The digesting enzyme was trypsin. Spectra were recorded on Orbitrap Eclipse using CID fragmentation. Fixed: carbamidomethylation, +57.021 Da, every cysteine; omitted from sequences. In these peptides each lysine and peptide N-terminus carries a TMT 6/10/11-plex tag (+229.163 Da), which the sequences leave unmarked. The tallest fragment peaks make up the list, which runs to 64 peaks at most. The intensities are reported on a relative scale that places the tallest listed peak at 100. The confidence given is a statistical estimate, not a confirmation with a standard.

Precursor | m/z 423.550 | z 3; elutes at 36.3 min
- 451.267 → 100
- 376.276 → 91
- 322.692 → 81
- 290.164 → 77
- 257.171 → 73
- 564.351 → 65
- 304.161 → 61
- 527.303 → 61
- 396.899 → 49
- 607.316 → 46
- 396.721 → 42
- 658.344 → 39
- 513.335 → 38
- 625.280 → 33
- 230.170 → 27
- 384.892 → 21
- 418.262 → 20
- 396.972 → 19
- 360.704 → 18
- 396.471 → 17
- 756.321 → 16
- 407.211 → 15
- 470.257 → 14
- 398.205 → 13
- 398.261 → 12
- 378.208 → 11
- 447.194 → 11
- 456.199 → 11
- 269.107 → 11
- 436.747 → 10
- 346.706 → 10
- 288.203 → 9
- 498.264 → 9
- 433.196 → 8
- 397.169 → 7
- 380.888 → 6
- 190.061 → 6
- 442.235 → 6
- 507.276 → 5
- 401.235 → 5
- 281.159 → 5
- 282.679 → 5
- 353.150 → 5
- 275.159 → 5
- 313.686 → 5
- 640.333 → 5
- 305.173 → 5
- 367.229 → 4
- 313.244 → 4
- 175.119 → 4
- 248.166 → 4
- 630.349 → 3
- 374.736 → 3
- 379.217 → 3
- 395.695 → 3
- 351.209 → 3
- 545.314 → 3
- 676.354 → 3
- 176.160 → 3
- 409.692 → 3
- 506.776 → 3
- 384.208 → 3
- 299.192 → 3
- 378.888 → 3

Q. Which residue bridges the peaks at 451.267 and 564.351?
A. gap=113.084; residue=leucine or isoleucine (L/I); residue mass=113.084

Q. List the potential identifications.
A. NGS(+79.97)HIYLR, probability 99%

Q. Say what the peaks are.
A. 175.119 y1, 230.170 cleaved tag, 282.679 y4 2+, 288.203 y2, 304.161 b4-H3PO4 2+, 351.209 y5 2+, 353.150 b4 2+, 360.704 b5-H3PO4 2+, 384.208 b2-NH3, 401.235 b2, 409.692 b5 2+, 442.235 b6-H3PO4 2+, 451.267 y3, 470.257 b3-H3PO4, 564.351 y4, 607.316 b4-H3PO4

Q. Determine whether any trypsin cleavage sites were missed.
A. No missed cleavages.

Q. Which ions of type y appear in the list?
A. y1, y2, y3, y4 and y5.

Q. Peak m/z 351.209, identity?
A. At m/z 351.209 the ion is y5 2+, which denotes the last 5 residues (HIYLR), charge 2+.

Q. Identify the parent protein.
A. MATH and LRR domain-containing protein PFE0570w (PFE0570w, Q8I3Z1), residues 9178 to 9185.